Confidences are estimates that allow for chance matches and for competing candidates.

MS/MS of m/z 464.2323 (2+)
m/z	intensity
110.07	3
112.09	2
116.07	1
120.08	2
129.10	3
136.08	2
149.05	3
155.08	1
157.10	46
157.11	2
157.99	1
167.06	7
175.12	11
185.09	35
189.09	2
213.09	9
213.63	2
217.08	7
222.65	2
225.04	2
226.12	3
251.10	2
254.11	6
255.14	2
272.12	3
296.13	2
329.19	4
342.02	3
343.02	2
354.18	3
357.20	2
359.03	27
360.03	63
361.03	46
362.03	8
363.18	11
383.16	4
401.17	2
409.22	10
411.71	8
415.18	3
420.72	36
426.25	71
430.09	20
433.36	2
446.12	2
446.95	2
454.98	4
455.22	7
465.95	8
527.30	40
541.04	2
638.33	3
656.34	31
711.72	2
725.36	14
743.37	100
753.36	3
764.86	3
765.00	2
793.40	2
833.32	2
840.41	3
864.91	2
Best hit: SPSETPGPR
Match probability: 99%
Also possible: none found
Mods: none; Theoretical neutral mass: 926.4458 Da; Precursor error: +4.6 ppm; Bonds covered: 7 of 8; From protein: Opioid growth factor receptor (OGFR, Q9NZT2); Observed mass: 926.450 Da; Residues the ladder does not order: G7-P8
Ion assignments:
110.07	3	none
112.09	2	immonium R-NH3
116.07	1	none
120.08	2	none
129.10	3	none
136.08	2	none
149.05	3	none
155.08	1	int PG
157.10	46	a2
157.11	2	y1-H2O
157.99	1	none
167.06	7	none
175.12	11	y1
185.09	35	b2
189.09	2	int SE-CO
213.09	9	none
213.63	2	y4^2+
217.08	7	int SE
222.65	2	none
225.04	2	none
226.12	3	none
251.10	2	none
254.11	6	b3-H2O
255.14	2	y2-NH3
272.12	3	b3
296.13	2	none
329.19	4	y3
342.02	3	none
343.02	2	none
354.18	3	none
357.20	2	none
359.03	27	none
360.03	63	none
361.03	46	none
362.03	8	none
363.18	11	y7-H2O^2+
383.16	4	b4-H2O
401.17	2	b4
409.22	10	y4-NH3
411.71	8	y8-H2O^2+
415.18	3	int PSET
420.72	36	y8^2+
426.25	71	y4
430.09	20	none
433.36	2	none
446.12	2	none
446.95	2	none
454.98	4	none
455.22	7	precursor-H2O^2+
465.95	8	none
527.30	40	y5
541.04	2	none
638.33	3	y6-H2O
656.34	31	y6
711.72	2	none
725.36	14	y7-H2O
743.37	100	y7
753.36	3	none
764.86	3	none
765.00	2	none
793.40	2	none
833.32	2	none
840.41	3	none
864.91	2	none

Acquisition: The sample was obtained from Homo sapiens. Fragmentation was carried out by HCD.